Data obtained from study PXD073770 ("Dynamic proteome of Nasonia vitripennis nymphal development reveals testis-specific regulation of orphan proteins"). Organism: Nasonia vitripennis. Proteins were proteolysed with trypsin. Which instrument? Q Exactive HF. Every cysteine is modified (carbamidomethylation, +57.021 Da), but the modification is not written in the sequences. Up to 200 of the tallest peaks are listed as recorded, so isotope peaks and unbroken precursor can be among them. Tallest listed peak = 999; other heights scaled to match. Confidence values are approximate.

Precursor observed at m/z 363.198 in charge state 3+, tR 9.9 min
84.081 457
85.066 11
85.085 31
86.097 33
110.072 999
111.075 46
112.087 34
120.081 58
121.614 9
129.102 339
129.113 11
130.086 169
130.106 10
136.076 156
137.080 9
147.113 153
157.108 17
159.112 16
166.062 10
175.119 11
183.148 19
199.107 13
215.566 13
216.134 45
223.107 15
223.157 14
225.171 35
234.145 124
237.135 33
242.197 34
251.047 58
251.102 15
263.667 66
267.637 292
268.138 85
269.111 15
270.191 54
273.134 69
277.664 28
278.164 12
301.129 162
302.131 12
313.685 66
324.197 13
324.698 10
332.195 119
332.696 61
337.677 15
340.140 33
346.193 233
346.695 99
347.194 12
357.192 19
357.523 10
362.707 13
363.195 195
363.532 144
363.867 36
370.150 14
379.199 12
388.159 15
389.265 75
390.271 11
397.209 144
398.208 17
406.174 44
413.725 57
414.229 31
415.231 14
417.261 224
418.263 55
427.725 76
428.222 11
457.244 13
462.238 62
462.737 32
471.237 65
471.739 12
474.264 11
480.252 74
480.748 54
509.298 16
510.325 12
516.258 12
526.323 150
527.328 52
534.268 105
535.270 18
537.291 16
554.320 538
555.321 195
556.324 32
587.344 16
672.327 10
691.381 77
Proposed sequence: RIFHHYSK - 0.99
Modifications: none | Intensity explained: 81% | Backbone bonds with an ion: 6 of 7 | Source protein: Uncharacterized protein (100118565, A0A7M6UW47) | Protein's organism: Nasonia vitripennis | Neutral mass: 1086.572 Da | Order not shown by the fragments: R1-I2
Fragment assignments: 84.081 K-NH3 immonium, 85.085 K-NH3 immonium iso1, 86.097 L/I immonium, 110.072 H immonium, 111.075 H immonium iso1, 112.087 R-NH3 immonium, 120.081 F immonium, 129.102 y1-H2O, 129.113 a1, 130.086 y1-NH3, 130.106 y1-H2O iso1, 136.076 Y immonium, 137.080 Y immonium iso1, 147.113 y1, 199.107 y3(2+), 216.134 y2-H2O, 223.107 int YS-CO, 234.145 y2, 242.197 a2, 251.102 int YS, 267.637 y4(2+), 268.138 y4(2+) iso1, 270.191 b2, 273.134 int HY-CO, 277.664 b4(2+), 278.164 b4(2+) iso1, 301.129 int HY, 302.131 int HY iso1, 337.677 b5-NH3(2+), 346.193 b5(2+), 346.695 b5(2+) iso1, 347.194 b5(2+) iso2, 357.192 p-H2O(3+), 357.523 p-H2O(3+) iso1, 370.150 int HYS-H2O, 379.199 y3-H2O, 388.159 int HYS, 389.265 a3, 390.271 a3 iso1, 397.209 y3, 398.208 y3 iso1, 417.261 b3, 418.263 b3 iso1, 427.725 b6(2+), 428.222 b6(2+) iso1, 462.238 b7-H2O(2+), 462.737 b7-H2O(2+) iso1, 471.237 b7(2+), 471.739 b7(2+) iso1, 516.258 y4-H2O, 526.323 a4, 527.328 a4 iso1, 534.268 y4, 535.270 y4 iso1, 537.291 b4-NH3, 554.320 b4, 555.321 b4 iso1, 556.324 b4 iso2, 691.381 b5